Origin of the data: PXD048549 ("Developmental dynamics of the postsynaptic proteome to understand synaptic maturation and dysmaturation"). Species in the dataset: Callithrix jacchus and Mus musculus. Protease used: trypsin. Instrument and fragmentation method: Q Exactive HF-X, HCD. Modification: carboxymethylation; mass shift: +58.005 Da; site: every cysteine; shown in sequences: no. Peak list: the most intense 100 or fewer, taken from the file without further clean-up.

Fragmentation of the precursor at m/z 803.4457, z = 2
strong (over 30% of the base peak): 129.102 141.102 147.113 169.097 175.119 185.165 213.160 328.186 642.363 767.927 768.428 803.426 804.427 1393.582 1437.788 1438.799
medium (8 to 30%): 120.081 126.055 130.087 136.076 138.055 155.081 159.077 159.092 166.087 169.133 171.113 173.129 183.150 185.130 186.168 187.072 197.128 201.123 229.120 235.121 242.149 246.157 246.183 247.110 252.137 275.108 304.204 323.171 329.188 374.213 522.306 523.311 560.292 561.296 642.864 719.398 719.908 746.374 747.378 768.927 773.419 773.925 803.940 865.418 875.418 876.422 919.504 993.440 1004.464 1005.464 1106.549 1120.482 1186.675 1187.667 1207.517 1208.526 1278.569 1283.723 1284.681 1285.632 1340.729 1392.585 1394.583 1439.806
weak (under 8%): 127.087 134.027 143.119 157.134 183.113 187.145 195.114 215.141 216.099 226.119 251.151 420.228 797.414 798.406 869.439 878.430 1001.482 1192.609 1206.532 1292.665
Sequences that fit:
- APPGPPGLSSGESLLVK - confident, 99%
PTMs: none
Elemental formula: C72H120N18O23
Precursor mass error: -0.3 ppm
Bonds covered: 8 of 16
Annotation: 129.10 [y1-18], 130.09 [y1-17], 141.10 [a2], 147.11 [y1], 169.10 [b2], 246.18 [y2], 323.17 [b4], 420.23 [b5], 642.36 [y13^2], 642.86 [y13^2 isotope], 719.40 [y15^2], 767.93 [y16^2], 768.43 [y16^2 isotope], 768.93 [y16^2 2nd isotope], 919.50 [y9], 1186.68 [y12], 1283.72 [y13], 1340.73 [y14], 1437.79 [y15], 1438.80 [y15 isotope], 1439.81 [y15 2nd isotope]